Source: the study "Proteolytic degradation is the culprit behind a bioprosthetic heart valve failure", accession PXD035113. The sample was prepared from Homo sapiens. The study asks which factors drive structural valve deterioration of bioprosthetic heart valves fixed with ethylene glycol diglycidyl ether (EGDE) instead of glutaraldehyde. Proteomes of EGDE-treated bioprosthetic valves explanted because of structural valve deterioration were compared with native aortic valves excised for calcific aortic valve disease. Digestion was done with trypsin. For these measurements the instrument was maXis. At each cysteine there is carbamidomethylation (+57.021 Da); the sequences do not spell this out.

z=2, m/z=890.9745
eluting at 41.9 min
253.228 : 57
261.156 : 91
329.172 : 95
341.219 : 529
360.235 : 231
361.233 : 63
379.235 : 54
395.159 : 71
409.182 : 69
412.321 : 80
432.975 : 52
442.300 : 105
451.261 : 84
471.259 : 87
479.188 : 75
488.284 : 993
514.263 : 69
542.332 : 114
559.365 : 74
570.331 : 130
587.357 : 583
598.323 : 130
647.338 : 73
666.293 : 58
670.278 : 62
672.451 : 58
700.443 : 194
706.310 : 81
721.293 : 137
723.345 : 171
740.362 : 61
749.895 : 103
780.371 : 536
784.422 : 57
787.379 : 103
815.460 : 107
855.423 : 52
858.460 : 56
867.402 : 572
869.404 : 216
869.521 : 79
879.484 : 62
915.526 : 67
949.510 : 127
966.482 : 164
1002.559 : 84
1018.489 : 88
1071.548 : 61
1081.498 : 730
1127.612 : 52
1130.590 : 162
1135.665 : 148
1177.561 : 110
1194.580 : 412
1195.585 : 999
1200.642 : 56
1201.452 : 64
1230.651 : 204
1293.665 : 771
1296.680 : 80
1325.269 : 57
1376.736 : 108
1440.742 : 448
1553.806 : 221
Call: NILFVIDVSGSM[Oxidation]WGVK (confidence 90%)
Molecular formula: C82H129N19O23S
Calculated monoisotopic mass: 1779.9229 Da
Precursor error: +6.5 ppm
Explained intensity: 61%
From protein: Inter-alpha-trypsin inhibitor heavy chain H2 (ITIH2, P19823)
Protein's organism: Homo sapiens
Observed mass: 1779.934 Da
Residues the ladder does not order: N1-I2, S11-K16
Labelled peaks:
253.228 : 57 ?
261.156 : 91 ?
329.172 : 95 ?
341.219 : 529 b(3)
360.235 : 231 ?
361.233 : 63 ?
379.235 : 54 ?
395.159 : 71 ?
409.182 : 69 ?
412.321 : 80 ?
432.975 : 52 ?
442.300 : 105 ?
451.261 : 84 ?
471.259 : 87 b(4)-NH3
479.188 : 75 ?
488.284 : 993 b(4)
514.263 : 69 ?
542.332 : 114 ?
559.365 : 74 a(5)
570.331 : 130 b(5)-NH3
587.357 : 583 b(5)
598.323 : 130 ?
647.338 : 73 y(12)²⁺
666.293 : 58 ?
670.278 : 62 ?
672.451 : 58 ?
700.443 : 194 b(6)
706.310 : 81 y(6)-NH3
721.293 : 137 ?
723.345 : 171 y(6)
740.362 : 61 ?
749.895 : 103 ?
780.371 : 536 y(7)
784.422 : 57 ?
787.379 : 103 ?
815.460 : 107 b(7)
855.423 : 52 ?
858.460 : 56 ?
867.402 : 572 y(8)
869.404 : 216 ?
869.521 : 79 ?
879.484 : 62 ?
915.526 : 67 ?
949.510 : 127 ?
966.482 : 164 y(9)
1002.559 : 84 ?
1018.489 : 88 ?
1071.548 : 61 ?
1081.498 : 730 y(10)
1127.612 : 52 b(11)-H2O
1130.590 : 162 y(11)-CH4SO
1135.665 : 148 ?
1177.561 : 110 y(11)-NH3
1194.580 : 412 y(11)
1195.585 : 999 ?
1200.642 : 56 ?
1201.452 : 64 ?
1230.651 : 204 ?
1293.665 : 771 y(12)
1296.680 : 80 ?
1325.269 : 57 ?
1376.736 : 108 ?
1440.742 : 448 y(13)
1553.806 : 221 y(14)